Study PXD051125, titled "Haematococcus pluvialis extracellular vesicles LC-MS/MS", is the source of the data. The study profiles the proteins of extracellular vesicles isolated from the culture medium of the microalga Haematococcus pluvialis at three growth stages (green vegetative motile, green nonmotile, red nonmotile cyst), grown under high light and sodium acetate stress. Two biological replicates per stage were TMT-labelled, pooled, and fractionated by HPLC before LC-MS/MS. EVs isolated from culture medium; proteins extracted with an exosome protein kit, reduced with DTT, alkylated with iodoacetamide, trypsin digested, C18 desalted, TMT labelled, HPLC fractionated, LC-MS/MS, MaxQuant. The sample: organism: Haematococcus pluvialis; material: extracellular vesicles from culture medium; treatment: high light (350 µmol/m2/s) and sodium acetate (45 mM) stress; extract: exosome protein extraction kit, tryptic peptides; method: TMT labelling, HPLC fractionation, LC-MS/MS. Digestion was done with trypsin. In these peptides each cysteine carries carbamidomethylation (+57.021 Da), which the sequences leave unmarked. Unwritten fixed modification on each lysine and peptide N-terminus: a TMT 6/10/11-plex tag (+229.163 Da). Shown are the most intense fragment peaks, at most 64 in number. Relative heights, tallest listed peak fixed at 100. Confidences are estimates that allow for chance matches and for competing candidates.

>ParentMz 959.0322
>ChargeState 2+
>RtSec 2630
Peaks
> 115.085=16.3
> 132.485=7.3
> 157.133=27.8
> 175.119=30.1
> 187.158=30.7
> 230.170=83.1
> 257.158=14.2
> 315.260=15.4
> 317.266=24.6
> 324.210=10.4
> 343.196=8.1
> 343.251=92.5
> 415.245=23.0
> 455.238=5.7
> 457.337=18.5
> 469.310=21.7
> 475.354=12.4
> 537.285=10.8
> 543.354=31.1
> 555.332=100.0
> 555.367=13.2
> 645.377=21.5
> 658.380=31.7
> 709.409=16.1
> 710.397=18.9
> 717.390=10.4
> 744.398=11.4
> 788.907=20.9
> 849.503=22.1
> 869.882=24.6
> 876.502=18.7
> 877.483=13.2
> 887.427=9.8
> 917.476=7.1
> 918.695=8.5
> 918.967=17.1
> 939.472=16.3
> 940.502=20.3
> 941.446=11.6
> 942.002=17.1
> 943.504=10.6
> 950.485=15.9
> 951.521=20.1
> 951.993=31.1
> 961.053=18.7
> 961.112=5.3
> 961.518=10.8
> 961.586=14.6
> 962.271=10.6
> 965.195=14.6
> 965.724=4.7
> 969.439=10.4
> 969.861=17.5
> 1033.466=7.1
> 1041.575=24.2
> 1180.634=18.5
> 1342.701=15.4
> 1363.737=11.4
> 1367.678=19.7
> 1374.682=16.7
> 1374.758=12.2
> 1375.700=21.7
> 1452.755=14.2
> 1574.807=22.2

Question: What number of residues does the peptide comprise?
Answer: Peptide length = 17 residues.

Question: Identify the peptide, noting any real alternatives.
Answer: LPDPGPAPGIDDGLVVR
Estimated confidence: very strong

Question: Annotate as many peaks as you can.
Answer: {"y(1)": 175.119, "tag ion": 230.170, "y(2)-NH3": 257.158, "a(1)": 315.260, "b(1)": 343.251, "y(4)-NH3": 469.310, "y(5)": 543.354, "b(3)": 555.332, "y(6)": 658.380, "b(5)": 709.409, "b(7)": 877.483, "y(9)": 943.504, "b(12)": 1374.682, "y(16)": 1574.807}